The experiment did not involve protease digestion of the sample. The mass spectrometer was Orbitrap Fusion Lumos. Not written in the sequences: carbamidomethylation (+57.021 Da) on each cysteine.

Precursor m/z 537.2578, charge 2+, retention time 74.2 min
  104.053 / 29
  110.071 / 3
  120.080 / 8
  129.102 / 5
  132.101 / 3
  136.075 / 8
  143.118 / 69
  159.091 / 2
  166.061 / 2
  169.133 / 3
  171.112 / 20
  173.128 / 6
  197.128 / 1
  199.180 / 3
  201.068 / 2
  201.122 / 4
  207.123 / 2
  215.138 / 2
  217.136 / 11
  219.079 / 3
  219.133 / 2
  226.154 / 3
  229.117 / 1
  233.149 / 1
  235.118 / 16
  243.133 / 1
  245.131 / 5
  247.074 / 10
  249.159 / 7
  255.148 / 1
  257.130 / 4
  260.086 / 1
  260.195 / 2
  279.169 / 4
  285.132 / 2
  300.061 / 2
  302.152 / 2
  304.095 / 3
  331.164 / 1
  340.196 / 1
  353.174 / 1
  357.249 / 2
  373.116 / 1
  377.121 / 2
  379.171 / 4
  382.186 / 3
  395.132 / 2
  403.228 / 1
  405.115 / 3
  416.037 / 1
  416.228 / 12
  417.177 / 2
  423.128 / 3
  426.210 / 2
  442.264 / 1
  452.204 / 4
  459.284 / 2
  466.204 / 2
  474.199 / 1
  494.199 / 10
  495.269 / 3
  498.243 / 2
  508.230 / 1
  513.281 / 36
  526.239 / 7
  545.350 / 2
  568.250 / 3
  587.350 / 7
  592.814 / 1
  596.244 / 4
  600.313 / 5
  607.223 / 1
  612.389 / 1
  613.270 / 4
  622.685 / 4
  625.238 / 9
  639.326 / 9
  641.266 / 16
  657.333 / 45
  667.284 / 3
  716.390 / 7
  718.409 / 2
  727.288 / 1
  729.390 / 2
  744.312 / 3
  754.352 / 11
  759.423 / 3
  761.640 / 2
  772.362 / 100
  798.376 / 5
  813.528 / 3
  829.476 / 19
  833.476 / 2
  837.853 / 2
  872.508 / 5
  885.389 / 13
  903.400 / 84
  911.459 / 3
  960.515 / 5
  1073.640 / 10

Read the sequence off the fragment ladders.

Converting the precursor at m/z 537.2578 (2+) to neutral mass gives 1072.501 Da.

Starting from water plus a proton (19.018), the y series reads from the C-terminus:
y1 132.101: +113.083 = L/I
y2 279.169: +147.068 = F
y3 416.228: +137.059 = H
y4 513.281: +97.053 = P
y5 600.313: +87.032 = S
y6 657.333: +57.020 = G
y7 772.362: +115.029 = D
y8 903.400: +131.038 = M
Delta (MH+ - last y): 170.11 = a gap that fits A + V, or G + L/I (order open)

b ions in order from the N-terminus, measured from a proton (1.007):
b2 171.112: +170.105 = a gap that fits A + V, or G + L/I (order open)
b3 302.152: +131.040 = M
b4 417.177: +115.025 = D
b5 474.199: +57.022 = G

Reading, N- to C-terminus: [gap 170.105]MDGSPHFL (unresolved stretches are given as masses). I and L are not distinguished.

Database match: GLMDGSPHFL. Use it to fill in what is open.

170.105: GL, 170.106 by calculation
The whole peptide comes to 1072.501 Da, against 1072.501 measured.

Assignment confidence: confident
Ion assignments: 104.053 = immonium M, 110.071 = immonium H, 120.080 = immonium F, 132.101 = y1, 143.118 = a2, 171.112 = b2, 207.123 = internal PH-CO, 217.136 = internal LM-CO, 219.079 = internal MD-CO, 235.118 = internal PH, 245.131 = internal LM, 247.074 = internal MD, 260.086 = internal DGS, 279.169 = y2, 285.132 = internal HF, 302.152 = b3, 304.095 = internal MDG, 379.171 = internal GSPH, 382.186 = internal PHF, 416.228 = y3, 417.177 = b4, 452.204 = y8^2, 474.199 = b5, 495.269 = y4-H2O, 513.281 = y4, 600.313 = y5, 639.326 = y6-H2O, 657.333 = y6, 754.352 = y7-H2O, 772.362 = y7, 885.389 = y8-H2O, 903.400 = y8